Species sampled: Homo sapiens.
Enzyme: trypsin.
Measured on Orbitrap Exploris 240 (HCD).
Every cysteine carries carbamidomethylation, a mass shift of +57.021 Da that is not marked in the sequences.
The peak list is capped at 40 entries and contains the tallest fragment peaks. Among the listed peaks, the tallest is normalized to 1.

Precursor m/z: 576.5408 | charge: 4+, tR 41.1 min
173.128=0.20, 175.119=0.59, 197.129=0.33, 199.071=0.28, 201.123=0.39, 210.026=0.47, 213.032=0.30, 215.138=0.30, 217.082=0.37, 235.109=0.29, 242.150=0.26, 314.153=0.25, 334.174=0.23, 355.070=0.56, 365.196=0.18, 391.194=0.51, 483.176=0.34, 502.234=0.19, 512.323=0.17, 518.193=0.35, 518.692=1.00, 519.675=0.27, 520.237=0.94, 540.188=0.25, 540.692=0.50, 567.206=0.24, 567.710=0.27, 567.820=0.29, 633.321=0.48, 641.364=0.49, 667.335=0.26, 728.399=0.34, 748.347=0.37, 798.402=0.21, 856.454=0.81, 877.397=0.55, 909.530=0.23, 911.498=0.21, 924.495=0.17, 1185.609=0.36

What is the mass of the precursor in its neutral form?
Subtract 1.00728 from the m/z and multiply the result by 4: 2302.134 Da.

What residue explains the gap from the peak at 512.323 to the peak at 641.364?
The two peaks differ by 129.041; this matches glutamate (E), residue mass 129.043.

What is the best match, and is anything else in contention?
IRELESQISELQEDLESER
Confidence: firm

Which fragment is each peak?
| m/z | ion |
|---|---|
| 520.24 | y4 |
| 856.45 | b7 |
| 175.12 | y1 |
| 877.40 | y7 |
| 391.19 | y3 |
| 641.36 | b5 |
| 633.32 | y5 |
| 748.35 | y6 |
| 1185.61 | b10 |
| 728.40 | b6 |
| 512.32 | b4 |

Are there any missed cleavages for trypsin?
It contains 1, located after R2.